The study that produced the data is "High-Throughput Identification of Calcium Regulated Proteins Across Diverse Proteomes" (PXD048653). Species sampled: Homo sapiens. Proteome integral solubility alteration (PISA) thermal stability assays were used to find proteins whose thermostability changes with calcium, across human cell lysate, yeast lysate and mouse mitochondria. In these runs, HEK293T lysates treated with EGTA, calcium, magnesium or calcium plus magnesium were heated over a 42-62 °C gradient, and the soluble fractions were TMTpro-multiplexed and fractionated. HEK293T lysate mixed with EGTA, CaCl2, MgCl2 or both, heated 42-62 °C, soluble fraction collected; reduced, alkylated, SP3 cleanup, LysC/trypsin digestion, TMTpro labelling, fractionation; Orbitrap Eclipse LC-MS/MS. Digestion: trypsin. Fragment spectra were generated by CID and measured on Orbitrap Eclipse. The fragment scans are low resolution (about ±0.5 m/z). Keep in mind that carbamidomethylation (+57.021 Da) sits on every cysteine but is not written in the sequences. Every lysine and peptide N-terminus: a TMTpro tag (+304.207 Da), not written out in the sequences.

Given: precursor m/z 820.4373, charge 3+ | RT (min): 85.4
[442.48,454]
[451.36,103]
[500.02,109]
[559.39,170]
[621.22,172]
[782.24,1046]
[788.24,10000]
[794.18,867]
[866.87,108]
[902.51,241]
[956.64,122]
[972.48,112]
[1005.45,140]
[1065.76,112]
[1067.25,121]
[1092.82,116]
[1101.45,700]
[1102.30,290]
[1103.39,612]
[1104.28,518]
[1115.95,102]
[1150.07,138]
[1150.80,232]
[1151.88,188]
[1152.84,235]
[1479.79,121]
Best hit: NAS(ph)ASFQELEDKK [65%] / NASAS(ph)FQELEDKK [20%]
The fragments leave the site open.
Protein match: DnaJ homolog subfamily C member 2 (DNAJC2, Q99543) | Position in protein: 45-57 | Measured neutral mass: 2458.290 Da
Fragment annotation, assuming the first: [(442.48, "y2(2+)"), (559.39, "b3-H3PO4"), (788.24, "p-H3PO4(3+)")]